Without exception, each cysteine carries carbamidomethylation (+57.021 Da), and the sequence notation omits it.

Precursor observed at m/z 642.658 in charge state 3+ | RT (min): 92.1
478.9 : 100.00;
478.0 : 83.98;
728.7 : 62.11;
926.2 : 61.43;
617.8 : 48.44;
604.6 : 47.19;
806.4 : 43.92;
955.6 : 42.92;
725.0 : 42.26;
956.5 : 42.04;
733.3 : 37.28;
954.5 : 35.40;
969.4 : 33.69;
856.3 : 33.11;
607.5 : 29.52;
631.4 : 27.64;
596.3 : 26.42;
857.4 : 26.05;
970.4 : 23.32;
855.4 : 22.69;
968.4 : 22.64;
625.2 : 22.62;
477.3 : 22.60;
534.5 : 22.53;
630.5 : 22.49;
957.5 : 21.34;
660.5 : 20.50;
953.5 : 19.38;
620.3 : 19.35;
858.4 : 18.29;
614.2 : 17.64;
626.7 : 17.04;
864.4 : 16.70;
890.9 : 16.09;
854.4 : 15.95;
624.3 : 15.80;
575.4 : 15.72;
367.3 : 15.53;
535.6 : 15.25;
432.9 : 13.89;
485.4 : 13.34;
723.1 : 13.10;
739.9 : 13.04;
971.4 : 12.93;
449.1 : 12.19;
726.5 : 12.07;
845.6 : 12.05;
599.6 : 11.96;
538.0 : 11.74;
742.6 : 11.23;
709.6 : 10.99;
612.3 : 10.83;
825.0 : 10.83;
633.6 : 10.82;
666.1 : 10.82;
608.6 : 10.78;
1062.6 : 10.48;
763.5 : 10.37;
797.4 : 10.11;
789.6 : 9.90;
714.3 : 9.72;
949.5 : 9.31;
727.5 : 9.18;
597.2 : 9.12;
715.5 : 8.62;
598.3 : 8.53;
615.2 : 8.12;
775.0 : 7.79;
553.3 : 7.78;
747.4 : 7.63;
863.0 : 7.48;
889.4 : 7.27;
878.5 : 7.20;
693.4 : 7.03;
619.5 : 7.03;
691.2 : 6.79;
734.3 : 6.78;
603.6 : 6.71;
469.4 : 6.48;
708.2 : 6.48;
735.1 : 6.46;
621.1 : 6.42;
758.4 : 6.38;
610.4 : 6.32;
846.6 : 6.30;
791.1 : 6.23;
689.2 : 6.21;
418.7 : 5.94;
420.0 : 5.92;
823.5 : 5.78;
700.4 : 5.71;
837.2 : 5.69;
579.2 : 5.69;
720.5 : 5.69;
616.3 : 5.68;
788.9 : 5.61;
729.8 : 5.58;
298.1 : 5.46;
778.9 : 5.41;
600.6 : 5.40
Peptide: N[Deamidated]SIYKLTGAIMHFGNMK (confidence 55%)
Neutral mass: 1924.952 Da
Fragment assignments: 298.1 [b3-H2O], 367.3 [y6^2], 432.9 [y7^2], 449.1 [y4], 553.3 [y10^2], 596.3 [y5], 604.6 [y16^3], 607.5 [b5], 608.6 [b5 M+1], 660.5 [y12^2], 666.1 [b12^2], 720.5 [b6], 733.3 [y6], 734.3 [y6 M+1], 806.4 [y14^2], 825.0 [b15^2], 864.4 [y7], 878.5 [b8], 949.5 [b9], 1062.6 [b10]

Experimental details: Sample organism: Mus musculus. Digestion was done with trypsin. The mass spectrometer used for acquisition was LTQ Orbitrap Elite. Fragment tolerance: 0.5 m/z.